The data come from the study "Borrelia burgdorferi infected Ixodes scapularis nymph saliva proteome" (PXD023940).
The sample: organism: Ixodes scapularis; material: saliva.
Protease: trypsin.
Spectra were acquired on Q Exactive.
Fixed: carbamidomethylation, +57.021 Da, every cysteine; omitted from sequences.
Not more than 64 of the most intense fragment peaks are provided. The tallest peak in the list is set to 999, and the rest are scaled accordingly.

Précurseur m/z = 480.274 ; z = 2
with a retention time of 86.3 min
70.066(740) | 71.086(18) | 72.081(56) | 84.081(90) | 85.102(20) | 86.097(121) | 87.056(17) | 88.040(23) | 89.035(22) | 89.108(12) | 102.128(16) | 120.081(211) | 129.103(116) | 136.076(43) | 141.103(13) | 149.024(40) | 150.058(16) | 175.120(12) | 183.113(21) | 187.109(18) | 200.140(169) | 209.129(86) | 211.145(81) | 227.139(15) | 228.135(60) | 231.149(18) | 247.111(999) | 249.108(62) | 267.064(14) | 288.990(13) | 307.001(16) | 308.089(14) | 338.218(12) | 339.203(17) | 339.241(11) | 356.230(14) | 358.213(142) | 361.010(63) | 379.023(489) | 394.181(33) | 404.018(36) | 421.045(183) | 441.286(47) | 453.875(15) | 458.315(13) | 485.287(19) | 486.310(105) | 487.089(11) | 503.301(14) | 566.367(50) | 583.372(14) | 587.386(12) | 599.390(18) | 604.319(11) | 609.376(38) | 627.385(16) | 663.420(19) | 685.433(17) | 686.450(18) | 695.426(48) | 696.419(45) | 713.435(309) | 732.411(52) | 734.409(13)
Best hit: NLKPLFPM
Chance of being right: 0.95
Elemental formula: C46H74N10O10S
Monoisotopic mass: 958.5310 Da
Intensity explained: 65%
Order taken from the database: N1-L2, P4-L5
Fragment assignments:
- imm(P), 70.066
- imm(K-NH3), 84.081
- imm(L/I), 86.097
- a1+, 87.056
- imm(F), 120.081
- y1+, 150.058
- a2+, 200.140
- int. PL, 211.145
- b2+, 228.135
- y2+, 247.111
- b3-H2O+, 338.218
- b3-NH3+, 339.203
- int. LKP, 339.241
- b3+, 356.230
- int. PLF, 358.213
- y3+, 394.181
- int. KPLF, 486.310
- b5+, 566.367
- y5+, 604.319
- b6-H2O+, 695.426
- b6+, 713.435
- y6+, 732.411